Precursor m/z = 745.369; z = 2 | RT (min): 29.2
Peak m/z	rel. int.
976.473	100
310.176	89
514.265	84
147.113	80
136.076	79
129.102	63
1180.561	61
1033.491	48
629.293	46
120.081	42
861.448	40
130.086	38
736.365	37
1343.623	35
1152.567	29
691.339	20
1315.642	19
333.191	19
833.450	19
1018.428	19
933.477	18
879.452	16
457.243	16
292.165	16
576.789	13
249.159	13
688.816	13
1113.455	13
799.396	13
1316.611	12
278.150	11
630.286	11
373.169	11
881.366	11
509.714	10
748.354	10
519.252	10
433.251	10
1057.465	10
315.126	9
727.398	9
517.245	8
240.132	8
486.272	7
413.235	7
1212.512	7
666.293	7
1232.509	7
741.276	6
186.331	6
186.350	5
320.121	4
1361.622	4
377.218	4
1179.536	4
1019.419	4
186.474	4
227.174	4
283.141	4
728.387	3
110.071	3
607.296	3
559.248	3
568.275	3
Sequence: IYREEGLN(+0.98)GFYK
Reliability: confident, 99%
Elemental formula: C69H100N16O21
Cleavages seen: 9 of 11
Ion assignments: [(147.113, "y1"), (310.176, "y2"), (457.243, "y3"), (514.265, "y4"), (629.293, "y5"), (799.396, "y7"), (607.296, "y10++"), (433.251, "b3"), (691.339, "b5"), (748.354, "b6"), (861.448, "b7"), (976.473, "b8"), (1033.491, "b9"), (517.245, "b9++"), (1180.561, "b10"), (1343.623, "b11"), (129.102, "y1-H2O"), (130.086, "y1-NH3"), (292.165, "y2-H2O"), (249.159, "a2"), (833.450, "a7"), (1152.567, "a10"), (736.365, "precursor-H2O++"), (320.121, "internal-N(+0.98)GF"), (120.081, "Imm-F"), (136.076, "Imm-Y")]

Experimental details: The sample comes from Psylliodes chrysocephalus. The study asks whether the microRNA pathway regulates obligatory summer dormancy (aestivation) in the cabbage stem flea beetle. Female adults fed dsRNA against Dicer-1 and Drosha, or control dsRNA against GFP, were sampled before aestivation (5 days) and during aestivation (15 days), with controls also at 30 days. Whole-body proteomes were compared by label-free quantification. Sample details: material: whole body, adult females (pool of 4). The proteins underwent trypsin digestion. Fragment spectra were generated by HCD and measured on Q Exactive.